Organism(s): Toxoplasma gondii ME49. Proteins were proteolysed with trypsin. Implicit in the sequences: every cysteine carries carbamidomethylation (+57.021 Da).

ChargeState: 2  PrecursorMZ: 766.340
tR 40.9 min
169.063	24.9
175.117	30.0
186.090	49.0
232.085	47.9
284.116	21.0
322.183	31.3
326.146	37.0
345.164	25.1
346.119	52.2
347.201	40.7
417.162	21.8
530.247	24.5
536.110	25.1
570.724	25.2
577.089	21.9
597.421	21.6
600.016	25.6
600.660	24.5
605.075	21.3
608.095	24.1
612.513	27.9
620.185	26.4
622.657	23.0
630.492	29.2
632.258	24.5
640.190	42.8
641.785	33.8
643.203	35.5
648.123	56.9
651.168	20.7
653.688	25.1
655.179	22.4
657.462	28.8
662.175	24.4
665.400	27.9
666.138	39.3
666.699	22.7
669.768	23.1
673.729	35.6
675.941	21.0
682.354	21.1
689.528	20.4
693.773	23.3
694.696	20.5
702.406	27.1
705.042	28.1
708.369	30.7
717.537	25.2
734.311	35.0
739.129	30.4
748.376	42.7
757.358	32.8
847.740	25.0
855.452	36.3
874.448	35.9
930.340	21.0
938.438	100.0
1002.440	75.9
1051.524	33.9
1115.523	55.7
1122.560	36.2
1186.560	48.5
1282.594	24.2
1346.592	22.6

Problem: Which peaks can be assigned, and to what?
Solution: 175.117 y1 +R, 347.201 y3 +TA, 708.369 y6 +FDV, 1002.440 y8 +M(ox)M(ox), 1115.523 y9 +I, 1186.560 y10 +A, 1346.592 y11 +C, 186.090 b2 +GQ, 346.119 b3 +C, 938.438 y8-CH4SO, 1051.524 y9-CH4SO, 1122.560 y10-CH4SO, 1282.594 y11-CH4SO, 169.063 b2-NH3

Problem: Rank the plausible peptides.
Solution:
#1 GQCAIM(ox)M(ox)FDVTAR [very high]

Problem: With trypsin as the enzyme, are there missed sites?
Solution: None.

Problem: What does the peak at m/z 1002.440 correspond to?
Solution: The m/z 1002.440 peak is y8, meaning the last 8 residues (MMFDVTAR), charge 1+.

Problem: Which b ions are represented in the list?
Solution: b2 and b3.